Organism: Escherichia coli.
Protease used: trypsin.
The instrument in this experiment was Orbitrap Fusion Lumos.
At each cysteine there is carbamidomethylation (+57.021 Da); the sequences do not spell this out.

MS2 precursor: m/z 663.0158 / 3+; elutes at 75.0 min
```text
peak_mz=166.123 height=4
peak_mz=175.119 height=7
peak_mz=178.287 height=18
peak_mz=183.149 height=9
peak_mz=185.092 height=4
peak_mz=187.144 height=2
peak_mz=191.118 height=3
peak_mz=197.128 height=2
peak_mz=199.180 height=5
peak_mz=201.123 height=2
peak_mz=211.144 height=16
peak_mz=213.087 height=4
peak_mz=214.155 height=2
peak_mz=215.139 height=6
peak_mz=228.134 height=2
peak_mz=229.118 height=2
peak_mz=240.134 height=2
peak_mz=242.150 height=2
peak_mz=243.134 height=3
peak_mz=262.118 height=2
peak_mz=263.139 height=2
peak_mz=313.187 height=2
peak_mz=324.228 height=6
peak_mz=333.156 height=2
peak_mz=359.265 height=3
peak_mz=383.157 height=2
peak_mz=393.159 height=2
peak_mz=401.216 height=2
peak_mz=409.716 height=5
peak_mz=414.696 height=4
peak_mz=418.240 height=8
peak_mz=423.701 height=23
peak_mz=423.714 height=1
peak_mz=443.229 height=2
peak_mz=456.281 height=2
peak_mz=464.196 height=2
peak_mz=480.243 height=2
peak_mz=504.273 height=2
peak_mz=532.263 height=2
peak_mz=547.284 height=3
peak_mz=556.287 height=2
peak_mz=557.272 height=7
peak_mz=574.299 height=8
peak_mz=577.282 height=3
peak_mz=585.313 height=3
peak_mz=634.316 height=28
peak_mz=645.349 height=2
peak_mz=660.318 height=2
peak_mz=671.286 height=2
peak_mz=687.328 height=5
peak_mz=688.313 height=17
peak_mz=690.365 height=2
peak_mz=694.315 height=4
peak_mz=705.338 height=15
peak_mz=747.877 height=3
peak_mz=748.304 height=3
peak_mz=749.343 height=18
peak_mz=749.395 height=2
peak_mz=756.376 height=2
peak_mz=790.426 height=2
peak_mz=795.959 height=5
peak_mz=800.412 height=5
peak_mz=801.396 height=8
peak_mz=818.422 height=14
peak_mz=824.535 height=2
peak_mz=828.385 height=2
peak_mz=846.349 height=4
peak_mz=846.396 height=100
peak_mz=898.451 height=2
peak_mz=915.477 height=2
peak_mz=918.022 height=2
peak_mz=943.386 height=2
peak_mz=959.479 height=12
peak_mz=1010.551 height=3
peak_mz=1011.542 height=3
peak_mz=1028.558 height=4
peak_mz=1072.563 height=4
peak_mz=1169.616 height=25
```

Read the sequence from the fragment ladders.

The precursor, m/z 663.0158 with charge state 3+, has neutral mass 1986.026 Da.

The y-ion series, read from the C-terminus, with a start of 19.018 (water plus a proton):
y1 175.119: +156.101 = R
y ion 418.240: +243.121 = maybe D + K, or R + S; order not shown
y ion 547.284: +129.044 = E
y ion 634.316: +87.032 = S
y ion 749.343: +115.027 = D
y ion 846.396: +97.053 = P
y ion 959.479: +113.083 = L/I
y ion 1072.563: +113.084 = L/I
y ion 1169.616: +97.053 = P
Remainder from the last y ion to MH+: 817.42 = residues not identified by this step

b ions read from the N-terminal end; the starting point is a proton (1.007):
b2 242.150: +241.143 = maybe L/I + Q; order not shown
b3 313.187: +71.037 = A
b5 574.299: +261.112 = maybe F + N; order not shown
b6 705.338: +131.039 = M
b7 818.422: +113.084 = L/I
b8 915.477: +97.055 = P
b9 1028.558: +113.081 = L/I

What the steps support is [gap 241.143]A[gap 261.112]MLPLLPDSE[gap 243.121]R; they leave the rest open. I and L are not distinguished.

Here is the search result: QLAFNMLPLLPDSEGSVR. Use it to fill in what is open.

241.143: QL, 241.143 by calculation
261.112: FN, 261.111 by calculation
243.121: GSV, 243.122 by calculation
The peptide's calculated mass is 1986.024 Da.

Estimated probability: 0.99
Fragment assignments: 175.119 = y1; 418.240 = y4; 547.284 = y5; 634.316 = y6; 749.343 = y7; 846.396 = y8; 423.701 = y8^2; 959.479 = y9; 480.243 = y9^2; 1072.563 = y10; 1169.616 = y11; 585.313 = y11^2; 242.150 = b2; 313.187 = b3; 574.299 = b5; 705.338 = b6; 818.422 = b7; 915.477 = b8; 1028.558 = b9; 401.216 = y4-17; 828.385 = y8-18; 414.696 = y8-18^2; 443.229 = b4-17; 556.287 = b5-18; 557.272 = b5-17; 687.328 = b6-18; 688.313 = b6-17; 800.412 = b7-18; 801.396 = b7-17; 898.451 = b8-17; 1010.551 = b9-18; 1011.542 = b9-17; 214.155 = a2; 790.426 = a7; 183.149 = int(LP-28); 185.092 = int(PD-28); 211.144 = int(LP); 213.087 = int(PD); 262.118 = int(FN); 324.228 = int(LPL); 333.156 = int(AFN); 393.159 = int(FNM); 464.196 = int(AFNM)